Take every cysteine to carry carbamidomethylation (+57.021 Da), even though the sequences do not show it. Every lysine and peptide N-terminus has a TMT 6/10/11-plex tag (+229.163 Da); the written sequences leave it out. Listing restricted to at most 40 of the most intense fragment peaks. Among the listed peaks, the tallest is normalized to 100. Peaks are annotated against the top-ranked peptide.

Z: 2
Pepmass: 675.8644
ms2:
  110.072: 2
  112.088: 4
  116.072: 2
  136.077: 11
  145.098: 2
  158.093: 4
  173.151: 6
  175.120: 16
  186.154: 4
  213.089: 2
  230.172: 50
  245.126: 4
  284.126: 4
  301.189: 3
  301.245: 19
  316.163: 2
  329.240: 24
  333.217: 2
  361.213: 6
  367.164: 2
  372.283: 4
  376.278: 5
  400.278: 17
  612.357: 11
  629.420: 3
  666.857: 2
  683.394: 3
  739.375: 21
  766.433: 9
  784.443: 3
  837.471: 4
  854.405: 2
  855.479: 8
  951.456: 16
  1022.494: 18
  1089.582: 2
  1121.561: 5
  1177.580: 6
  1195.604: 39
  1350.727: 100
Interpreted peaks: 112.088 imm(R-NH3); 136.077 imm(Y); 158.093 y1-NH3; 175.120 y1; 213.089 int(PD); 230.172 whole tag; 245.126 y2-NH3; 284.126 int(APD); 301.245 a1; 316.163 y3-NH3; 329.240 b1; 372.283 a2; 400.278 b2; 612.357 b4; 666.857 precursor-H2O²⁺; 683.394 b5; 739.375 y7; 766.433 b6-H2O; 784.443 b6; 837.471 b7-H2O; 854.405 y8; 855.479 b7; 951.456 y9; 1022.494 y10; 1089.582 b9; 1350.727 precursor
Assignment: VAPDATAYASR (prob. 99%)
Chemical formula: C56[13C]4H96N15[15N]O19
Mass error: +0.0 ppm
Share of listed intensity explained: 80%
Cleavages seen: 9 of 10
Protein: FAD-binding oxidoreductase (H16_A0996, Q0KCY2)
Protein's organism: Cupriavidus necator
Measured neutral mass: 1349.714 Da
Order not fixed by the main ion series: Y8-A9

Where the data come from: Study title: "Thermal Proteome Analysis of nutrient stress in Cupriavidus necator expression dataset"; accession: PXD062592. Species sampled: Cupriavidus necator H16. Proteolytic enzyme: trypsin. Note that the instrument was Q Exactive. Charge deconvolution was applied to those fragments whose charge was readable.